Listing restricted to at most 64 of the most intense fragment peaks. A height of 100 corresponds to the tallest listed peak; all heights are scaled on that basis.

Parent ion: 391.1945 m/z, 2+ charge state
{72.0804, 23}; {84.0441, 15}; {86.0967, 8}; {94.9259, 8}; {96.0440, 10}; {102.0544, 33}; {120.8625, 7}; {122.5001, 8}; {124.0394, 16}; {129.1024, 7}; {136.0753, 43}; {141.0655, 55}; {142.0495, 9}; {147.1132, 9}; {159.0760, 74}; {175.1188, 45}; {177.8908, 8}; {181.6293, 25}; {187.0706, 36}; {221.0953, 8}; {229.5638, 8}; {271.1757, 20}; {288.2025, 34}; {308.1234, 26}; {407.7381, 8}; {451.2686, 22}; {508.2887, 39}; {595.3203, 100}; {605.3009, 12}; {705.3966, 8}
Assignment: GESGYLR - confident, 99%
PTMs: none; Formula: C33H52N10O12; Mass error: -2.8 ppm; Share of listed intensity explained: 68%; Bond coverage: 5 of 6; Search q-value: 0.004; Neutral mass: 780.374 Da
Assigned peaks: immonium E-H2O (84.0441) | immonium L/I (86.0967) | immonium E (102.0544) | immonium Y (136.0753) | a2 (159.0760) | y1 (175.1188) | b2 (187.0706) | y2-NH3 (271.1757) | y2 (288.2025) | internal-SGY (308.1234) | y3 (451.2686) | y4 (508.2887) | y5 (595.3203)

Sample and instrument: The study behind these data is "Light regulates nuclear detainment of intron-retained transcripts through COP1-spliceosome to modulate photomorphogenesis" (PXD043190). The sample was prepared from Arabidopsis thaliana. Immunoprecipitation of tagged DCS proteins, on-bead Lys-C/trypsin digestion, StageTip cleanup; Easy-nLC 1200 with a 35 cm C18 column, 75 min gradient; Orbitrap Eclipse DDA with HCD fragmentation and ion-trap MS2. The protease used was trypsin. Spectra were acquired by HCD fragmentation.